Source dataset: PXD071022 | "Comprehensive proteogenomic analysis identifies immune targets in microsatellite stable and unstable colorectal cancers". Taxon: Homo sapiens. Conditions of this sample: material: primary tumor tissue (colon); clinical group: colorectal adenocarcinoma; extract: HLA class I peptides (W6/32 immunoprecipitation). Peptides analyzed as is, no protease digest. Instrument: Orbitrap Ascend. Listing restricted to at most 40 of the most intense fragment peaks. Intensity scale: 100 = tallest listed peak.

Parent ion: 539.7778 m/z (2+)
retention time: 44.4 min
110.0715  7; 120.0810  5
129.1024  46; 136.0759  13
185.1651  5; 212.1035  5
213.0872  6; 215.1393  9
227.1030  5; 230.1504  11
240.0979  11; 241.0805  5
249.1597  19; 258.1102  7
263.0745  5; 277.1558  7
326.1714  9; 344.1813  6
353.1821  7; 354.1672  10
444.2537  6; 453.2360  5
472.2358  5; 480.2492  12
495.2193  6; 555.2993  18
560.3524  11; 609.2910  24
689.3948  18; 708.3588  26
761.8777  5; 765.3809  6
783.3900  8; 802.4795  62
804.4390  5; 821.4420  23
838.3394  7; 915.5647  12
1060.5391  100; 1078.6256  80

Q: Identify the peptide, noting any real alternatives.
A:
1. QEIVETTKM	0.99

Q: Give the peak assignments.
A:
480.25  y4
609.29  y5
708.36  y6
821.44  y7
258.11  b2
240.10  b2-18
241.08  b2-17
353.18  b3-18
354.17  b3-17
453.24  b4-17
783.39  b7-18

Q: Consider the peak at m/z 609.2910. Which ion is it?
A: m/z 609.2910 is labelled y5, which refers to the last 5 residues (ETTKM), charge 1+.

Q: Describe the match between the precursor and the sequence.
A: Calculation gives m/z 539.7761, hence an error of +3.2 ppm.